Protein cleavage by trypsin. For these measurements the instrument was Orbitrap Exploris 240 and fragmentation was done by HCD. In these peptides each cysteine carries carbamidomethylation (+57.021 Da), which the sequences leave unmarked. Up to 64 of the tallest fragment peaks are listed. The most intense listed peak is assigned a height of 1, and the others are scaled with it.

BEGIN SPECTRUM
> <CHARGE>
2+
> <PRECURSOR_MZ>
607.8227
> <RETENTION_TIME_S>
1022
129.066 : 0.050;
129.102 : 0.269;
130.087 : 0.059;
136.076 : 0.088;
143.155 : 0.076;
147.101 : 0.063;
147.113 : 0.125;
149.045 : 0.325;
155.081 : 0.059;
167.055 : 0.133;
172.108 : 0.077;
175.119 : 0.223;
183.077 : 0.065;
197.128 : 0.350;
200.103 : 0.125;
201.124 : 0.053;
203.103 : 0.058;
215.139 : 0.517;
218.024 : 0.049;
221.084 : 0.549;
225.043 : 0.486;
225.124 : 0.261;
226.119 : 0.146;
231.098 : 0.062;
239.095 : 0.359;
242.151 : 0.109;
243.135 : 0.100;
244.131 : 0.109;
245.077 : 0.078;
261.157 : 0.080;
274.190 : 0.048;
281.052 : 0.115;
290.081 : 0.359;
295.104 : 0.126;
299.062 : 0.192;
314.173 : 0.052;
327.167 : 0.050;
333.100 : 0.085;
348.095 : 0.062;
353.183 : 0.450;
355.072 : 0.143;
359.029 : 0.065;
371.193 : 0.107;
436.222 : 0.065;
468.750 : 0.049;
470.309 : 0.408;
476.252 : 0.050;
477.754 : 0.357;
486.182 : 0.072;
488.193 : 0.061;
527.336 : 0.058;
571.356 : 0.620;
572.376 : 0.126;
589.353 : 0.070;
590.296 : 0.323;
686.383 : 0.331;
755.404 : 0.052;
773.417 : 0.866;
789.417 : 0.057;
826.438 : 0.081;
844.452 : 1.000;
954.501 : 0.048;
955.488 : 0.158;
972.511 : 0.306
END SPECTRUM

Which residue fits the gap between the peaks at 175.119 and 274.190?
The step is 99.071; valine (V) has residue mass 99.068 and matches it.

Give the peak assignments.
175.119,y1 +R
274.190,y2 +V
470.309,y4 +PV
571.356,y5 +T
686.383,y6 +D
773.417,y7 +S
844.452,y8 +A
972.511,y9 +Q
243.135,b2 +EL
371.193,b3 +Q
755.404,y7-H2O
826.438,y8-H2O
954.501,y9-H2O
955.488,y9-NH3
477.754,y9-H2O(2+)
225.124,b2-H2O
353.183,b3-H2O
215.139,a2
172.108,int(QA-CO)
197.128,int(PV)
200.103,int(QA)
242.151,int(LQ)

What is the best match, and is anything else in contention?
ELQASDTPVVR
Confidence in the match: high